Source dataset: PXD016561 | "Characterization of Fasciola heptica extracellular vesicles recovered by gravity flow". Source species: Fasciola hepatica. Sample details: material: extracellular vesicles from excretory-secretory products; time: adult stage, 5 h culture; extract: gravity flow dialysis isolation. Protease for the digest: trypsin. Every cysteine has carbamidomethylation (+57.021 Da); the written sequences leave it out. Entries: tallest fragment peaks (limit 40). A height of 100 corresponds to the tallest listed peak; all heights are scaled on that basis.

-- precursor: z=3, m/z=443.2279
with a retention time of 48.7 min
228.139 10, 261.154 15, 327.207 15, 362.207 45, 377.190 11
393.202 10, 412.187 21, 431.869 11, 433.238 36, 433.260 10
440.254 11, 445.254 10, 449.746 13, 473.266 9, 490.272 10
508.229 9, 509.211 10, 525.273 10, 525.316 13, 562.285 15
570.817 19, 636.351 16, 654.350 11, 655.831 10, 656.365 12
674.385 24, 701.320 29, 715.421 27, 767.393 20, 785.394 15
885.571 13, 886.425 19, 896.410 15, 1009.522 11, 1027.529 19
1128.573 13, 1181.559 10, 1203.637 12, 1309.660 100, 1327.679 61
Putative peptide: QATEIMEQLHK
Match probability: 99%
Theoretical neutral mass: 1326.6602 Da; Mass error: +1.3 ppm; Matched intensity: 24%; Cleavages seen: 7 of 10; Species: Fasciola hepatica; Observed mass: 1326.662 Da; Stretches of unproven order: Q1-A2, Q8-H10
Marked peaks:
ion	m/z
y6^2+	393.202
b4-H2O	412.187
y7^2+	449.746
b5-H2O	525.273
y4	525.316
y5-H2O	636.351
y5	654.350
y6-H2O	767.393
y6	785.394
y8-H2O	1009.522
y8	1027.529
y9	1128.573
b10	1181.559